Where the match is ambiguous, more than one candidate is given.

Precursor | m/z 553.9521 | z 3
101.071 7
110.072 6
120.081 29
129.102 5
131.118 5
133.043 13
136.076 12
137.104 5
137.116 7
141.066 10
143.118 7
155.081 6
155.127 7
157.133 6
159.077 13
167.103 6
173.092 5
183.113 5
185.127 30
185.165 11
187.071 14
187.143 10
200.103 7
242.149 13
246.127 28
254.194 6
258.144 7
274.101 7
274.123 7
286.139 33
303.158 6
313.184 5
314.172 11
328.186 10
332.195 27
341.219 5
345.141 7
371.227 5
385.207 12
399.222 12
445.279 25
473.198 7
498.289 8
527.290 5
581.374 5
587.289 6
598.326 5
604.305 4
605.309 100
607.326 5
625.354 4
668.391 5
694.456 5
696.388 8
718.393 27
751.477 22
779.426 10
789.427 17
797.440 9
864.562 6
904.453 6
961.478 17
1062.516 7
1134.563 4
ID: ADVIQATGDAIC[Carbamidomethyl]IFR[Label:13C(6)15N(4)], very strong
Monoisotopic mass: 1658.8326 Da
Matched intensity: 66%
Bonds covered: 12 of 14
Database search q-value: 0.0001
Protein's organism: Homo sapiens
Measured neutral mass: 1658.834 Da
Assigned peaks: imm. Q 101.07, imm. F 120.08, imm. C(cam) 133.04, int AT-18 155.08, a2 159.08, int AT 173.09, y1 185.13, b2 187.07, int QA 200.10, int IQ 242.15, int IC[Carbamidomethyl]-28 246.13, a3 258.14, int TGD 274.10, int IC[Carbamidomethyl] 274.12, b3 286.14, y4^2 303.16, int IQA 313.18, int DVI 328.19, y2 332.20, int VIQ 341.22, int ATGD 345.14, a4 371.23, b4 399.22, y3 445.28, y4 605.31, y5 718.39, y6 789.43, y7 904.45, y8 961.48, y9 1062.52

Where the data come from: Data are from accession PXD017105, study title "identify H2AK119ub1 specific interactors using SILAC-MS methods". Biological source: Homo sapiens. Sample conditions: strain: HEK293T; material: nuclear extract pull-down; extract: mononucleosome pull-down, in-gel digest; bait: H2AK119ub1 mononucleosome and unmodified H2A mononucleosome mixed. Proteolysis was carried out with trypsin. Which instrument and fragmentation? Q Exactive and HCD.